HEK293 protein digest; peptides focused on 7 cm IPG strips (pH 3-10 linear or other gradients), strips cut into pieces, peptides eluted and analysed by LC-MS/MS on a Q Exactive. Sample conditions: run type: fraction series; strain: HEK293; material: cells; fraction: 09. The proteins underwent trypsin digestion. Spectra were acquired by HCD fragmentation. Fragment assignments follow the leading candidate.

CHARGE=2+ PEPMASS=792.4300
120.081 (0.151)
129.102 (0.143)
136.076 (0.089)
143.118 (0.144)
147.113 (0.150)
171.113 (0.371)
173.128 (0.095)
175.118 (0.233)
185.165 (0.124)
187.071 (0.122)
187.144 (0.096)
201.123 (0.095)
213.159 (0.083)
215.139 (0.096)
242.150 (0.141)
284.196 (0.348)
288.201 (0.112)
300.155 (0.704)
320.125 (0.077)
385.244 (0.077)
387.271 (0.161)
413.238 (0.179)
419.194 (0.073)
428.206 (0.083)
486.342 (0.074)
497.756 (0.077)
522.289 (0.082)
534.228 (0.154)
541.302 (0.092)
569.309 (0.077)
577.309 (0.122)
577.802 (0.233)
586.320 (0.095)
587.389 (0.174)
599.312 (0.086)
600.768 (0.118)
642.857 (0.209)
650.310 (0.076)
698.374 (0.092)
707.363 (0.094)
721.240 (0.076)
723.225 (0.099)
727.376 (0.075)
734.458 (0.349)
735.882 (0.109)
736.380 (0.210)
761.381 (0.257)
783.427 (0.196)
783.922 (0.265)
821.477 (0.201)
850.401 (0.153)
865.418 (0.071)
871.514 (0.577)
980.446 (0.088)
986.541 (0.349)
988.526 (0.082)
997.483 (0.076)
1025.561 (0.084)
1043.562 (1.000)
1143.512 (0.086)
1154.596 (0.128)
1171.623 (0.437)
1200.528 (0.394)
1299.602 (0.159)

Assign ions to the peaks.
y1 +R 175.118 | y2 +L 288.201 | y3 +V 387.271 | y4 +V 486.342 | y5 +T 587.389 | y6 +F 734.458 | y7 +H 871.514 | y8 +N[Deamidated] 986.541 | y9 +G 1043.562 | y9++ 522.289 | y10 +Q 1171.623 | y10++ 586.320 | y11++ +L 642.857 | y13++ +GE 735.882 | b2 +LG 171.113 | b3 +E 300.155 | b4 +L 413.238 | b5 +Q 541.302 | b8 +GN[Deamidated]H 850.401 | b9 +F 997.483 | y9-H2O 1025.561 | y10-NH3 1154.596 | y10-H2O++ 577.309 | y10-NH3++ 577.802 | y12-H2O++ 698.374 | y13-NH3++ 727.376 | b9-NH3 980.446 | a2 143.118 | a4 385.244 | parent-H2O++ 783.427 | parent-NH3++ 783.922 | int. TV-CO 173.128 | int. VL-CO 185.165 | int. GE 187.071 | int. TV 201.123 | int. VL 213.159 | int. LQ 242.150 | F immonium 120.081

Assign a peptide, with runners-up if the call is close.
LGELQGN[Deamidated]HFTVVLR 0.99

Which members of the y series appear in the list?
y1, y2, y3, y4, y5, y6, y7, y8, y9, y10, y11 and y13.

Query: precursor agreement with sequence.
The deviation from the calculated m/z of 792.4306 is -0.8 ppm.